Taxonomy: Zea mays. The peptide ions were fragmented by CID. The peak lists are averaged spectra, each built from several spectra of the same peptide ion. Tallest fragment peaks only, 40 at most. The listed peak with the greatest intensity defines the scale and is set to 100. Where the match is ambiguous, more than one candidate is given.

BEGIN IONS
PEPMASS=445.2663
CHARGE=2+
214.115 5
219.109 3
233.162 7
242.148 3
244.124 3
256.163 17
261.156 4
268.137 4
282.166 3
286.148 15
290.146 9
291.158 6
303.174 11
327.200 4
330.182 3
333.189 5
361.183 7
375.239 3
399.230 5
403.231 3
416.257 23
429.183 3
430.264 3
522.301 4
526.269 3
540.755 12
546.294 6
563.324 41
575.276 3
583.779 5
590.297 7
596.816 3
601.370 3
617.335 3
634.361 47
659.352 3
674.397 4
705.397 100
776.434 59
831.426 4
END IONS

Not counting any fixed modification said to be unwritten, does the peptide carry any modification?
No modifications to list.

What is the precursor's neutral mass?
From (m/z − 1.00728) × 2 we get 888.518 Da.

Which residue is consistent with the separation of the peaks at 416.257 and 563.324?
The step is 147.067; phenylalanine (F) has residue mass 147.068 and matches it.

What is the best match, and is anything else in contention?
LAAAFIQR
Estimated confidence: 99%
Not ruled out: none in contention

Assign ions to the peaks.
y2 +QR 303.174
y3 +I 416.257
y4 +F 563.324
y4^2 282.166
y5 +A 634.361
y6 +A 705.397
y7 +A 776.434
b3 +LAA 256.163
b4 +A 327.200
y2-NH3 286.148
y3-NH3 399.230
y4-NH3 546.294
y5-NH3 617.335
internal AAA 214.115
internal AF 219.109
internal FI-CO 233.162
internal IQ 242.148
internal FI 261.156
internal AAF 290.146
internal AAAF 361.183
internal AAFI 403.231

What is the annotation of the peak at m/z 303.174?
It is y2 at m/z 303.174: the last 2 residues (QR), charge 1+.